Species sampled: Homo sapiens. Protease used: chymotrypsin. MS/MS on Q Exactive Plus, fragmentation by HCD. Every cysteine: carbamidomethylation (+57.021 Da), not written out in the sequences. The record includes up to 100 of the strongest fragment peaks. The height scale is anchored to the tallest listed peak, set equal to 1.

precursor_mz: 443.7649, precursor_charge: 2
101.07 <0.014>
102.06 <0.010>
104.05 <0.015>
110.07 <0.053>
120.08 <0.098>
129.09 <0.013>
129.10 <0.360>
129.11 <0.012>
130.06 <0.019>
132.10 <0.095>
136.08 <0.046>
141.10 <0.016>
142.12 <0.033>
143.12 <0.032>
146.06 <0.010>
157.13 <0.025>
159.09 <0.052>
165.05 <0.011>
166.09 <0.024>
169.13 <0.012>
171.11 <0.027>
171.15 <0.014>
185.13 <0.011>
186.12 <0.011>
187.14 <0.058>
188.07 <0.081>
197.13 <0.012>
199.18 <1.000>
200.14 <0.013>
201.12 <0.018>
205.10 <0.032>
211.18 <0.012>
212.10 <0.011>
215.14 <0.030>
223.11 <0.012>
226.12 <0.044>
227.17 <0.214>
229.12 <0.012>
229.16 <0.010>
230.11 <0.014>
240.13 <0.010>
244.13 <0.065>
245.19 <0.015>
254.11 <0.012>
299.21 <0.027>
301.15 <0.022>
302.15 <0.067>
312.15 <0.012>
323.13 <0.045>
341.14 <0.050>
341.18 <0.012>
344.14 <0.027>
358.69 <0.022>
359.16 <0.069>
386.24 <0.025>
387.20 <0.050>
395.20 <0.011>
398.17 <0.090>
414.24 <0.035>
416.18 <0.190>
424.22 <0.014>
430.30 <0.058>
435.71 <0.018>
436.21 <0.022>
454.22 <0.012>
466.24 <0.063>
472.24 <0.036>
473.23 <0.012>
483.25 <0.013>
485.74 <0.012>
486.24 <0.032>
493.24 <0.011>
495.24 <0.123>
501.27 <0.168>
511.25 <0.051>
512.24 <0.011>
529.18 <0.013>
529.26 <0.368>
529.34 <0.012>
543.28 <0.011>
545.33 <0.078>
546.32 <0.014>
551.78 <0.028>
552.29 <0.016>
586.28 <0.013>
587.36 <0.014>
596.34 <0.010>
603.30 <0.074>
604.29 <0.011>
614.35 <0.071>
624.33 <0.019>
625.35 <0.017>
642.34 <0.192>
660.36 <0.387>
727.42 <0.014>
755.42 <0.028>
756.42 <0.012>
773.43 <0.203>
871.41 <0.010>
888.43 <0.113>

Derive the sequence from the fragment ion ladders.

The neutral mass is 885.515 Da for the 2+ precursor at m/z 443.7649.

y series, C-terminal residue first, counted from water plus a proton (19.018):
y1 132.10: +113.08 = L/I
y2 245.19: +113.09 = L/I
y4 430.30: +185.11 = a mass that would fit G + K
y5 545.33: +115.03 = D
y6 660.36: +115.03 = D
y7 773.43: +113.07 = L/I
From the last y ion to the intact peptide (MH+): 113.09 = L/I

b series (read from the N-terminus; start 1.007, a proton):
b2 227.17: +226.16 = maybe L/I + L/I
b 642.34: +415.17 = a gap, left open
b 755.42: +113.08 = L/I
From the end of the b ladder to the whole peptide (MH+, less water): 113.09 = L/I

Putting the steps together: LLDD[185.11]LL. This is not a full sequence. Each L may be isoleucine.

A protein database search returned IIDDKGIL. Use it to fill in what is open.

KG weighs 185.116, for the gap of 185.11.
The whole peptide comes to 885.517 Da, against 885.515 measured.

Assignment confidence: 99%
Annotated peaks: 132.10 [y1], 199.18 [a2], 227.17 [b2], 245.19 [y2], 299.21 [internal-KGI], 301.15 [internal-DKG], 344.14 [internal-IDD], 359.16 [internal-DDK], 414.24 [internal-DKGI], 416.18 [internal-DDKG], 430.30 [y4], 472.24 [internal-IDDK], 545.33 [y5], 614.35 [a6], 624.33 [b6-H2O], 642.34 [b6], 660.36 [y6], 755.42 [b7], 756.42 [y7-NH3], 773.43 [y7]